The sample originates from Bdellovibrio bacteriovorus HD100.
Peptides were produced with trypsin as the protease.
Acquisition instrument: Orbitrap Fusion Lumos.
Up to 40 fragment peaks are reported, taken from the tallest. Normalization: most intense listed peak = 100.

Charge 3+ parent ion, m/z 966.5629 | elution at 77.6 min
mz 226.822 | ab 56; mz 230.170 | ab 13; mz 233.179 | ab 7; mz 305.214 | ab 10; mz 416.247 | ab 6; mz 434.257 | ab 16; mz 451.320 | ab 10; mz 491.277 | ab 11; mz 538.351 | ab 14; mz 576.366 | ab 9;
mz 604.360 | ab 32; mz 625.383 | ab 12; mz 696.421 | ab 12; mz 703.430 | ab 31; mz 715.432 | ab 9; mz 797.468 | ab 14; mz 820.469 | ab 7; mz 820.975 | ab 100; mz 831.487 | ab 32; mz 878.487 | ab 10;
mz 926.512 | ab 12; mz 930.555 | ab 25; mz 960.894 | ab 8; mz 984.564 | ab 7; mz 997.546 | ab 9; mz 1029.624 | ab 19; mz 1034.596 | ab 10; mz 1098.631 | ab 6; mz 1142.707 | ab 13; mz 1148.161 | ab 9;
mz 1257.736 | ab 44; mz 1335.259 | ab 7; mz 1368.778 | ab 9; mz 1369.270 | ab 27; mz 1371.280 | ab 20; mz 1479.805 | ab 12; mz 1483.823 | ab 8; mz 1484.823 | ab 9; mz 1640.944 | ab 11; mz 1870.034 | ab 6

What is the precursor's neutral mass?
Multiplying (m/z − 1.00728) by 3 gives a neutral mass of 2896.667 Da.

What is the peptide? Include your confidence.
(tmtpro)-EGIVQVVLDPNK(tmtpro)AETASSK(tmtpro)
Chance of being right: 0.99

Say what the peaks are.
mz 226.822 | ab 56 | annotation unassigned; mz 230.170 | ab 13 | annotation unassigned; mz 233.179 | ab 7 | annotation unassigned; mz 305.214 | ab 10 | annotation whole tag; mz 416.247 | ab 6 | annotation unassigned; mz 434.257 | ab 16 | annotation b1; mz 451.320 | ab 10 | annotation y1; mz 491.277 | ab 11 | annotation b2; mz 538.351 | ab 14 | annotation y2; mz 576.366 | ab 9 | annotation a3;
mz 604.360 | ab 32 | annotation b3; mz 625.383 | ab 12 | annotation y3; mz 696.421 | ab 12 | annotation y4; mz 703.430 | ab 31 | annotation b4; mz 715.432 | ab 9 | annotation y8(2+); mz 797.468 | ab 14 | annotation y5; mz 820.469 | ab 7 | annotation unassigned; mz 820.975 | ab 100 | annotation y10(2+); mz 831.487 | ab 32 | annotation b5; mz 878.487 | ab 10 | annotation y11(2+);
mz 926.512 | ab 12 | annotation y6; mz 930.555 | ab 25 | annotation b6; mz 960.894 | ab 8 | annotation precursor-NH3(3+); mz 984.564 | ab 7 | annotation y13(2+); mz 997.546 | ab 9 | annotation y7; mz 1029.624 | ab 19 | annotation b7; mz 1034.596 | ab 10 | annotation unassigned; mz 1098.631 | ab 6 | annotation unassigned; mz 1142.707 | ab 13 | annotation b8; mz 1148.161 | ab 9 | annotation unassigned;
mz 1257.736 | ab 44 | annotation b9; mz 1335.259 | ab 7 | annotation unassigned; mz 1368.778 | ab 9 | annotation unassigned; mz 1369.270 | ab 27 | annotation unassigned; mz 1371.280 | ab 20 | annotation unassigned; mz 1479.805 | ab 12 | annotation unassigned; mz 1483.823 | ab 8 | annotation unassigned; mz 1484.823 | ab 9 | annotation unassigned; mz 1640.944 | ab 11 | annotation y10; mz 1870.034 | ab 6 | annotation unassigned

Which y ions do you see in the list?
y1, y2, y3, y4, y5, y6, y7, y8, y10, y11 and y13.

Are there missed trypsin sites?
No cut occurred after K12, so the count is 1.

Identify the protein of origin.
Aspartate--tRNA(Asp/Asn) ligase (aspS, Q6MI59), residues 87 to 105.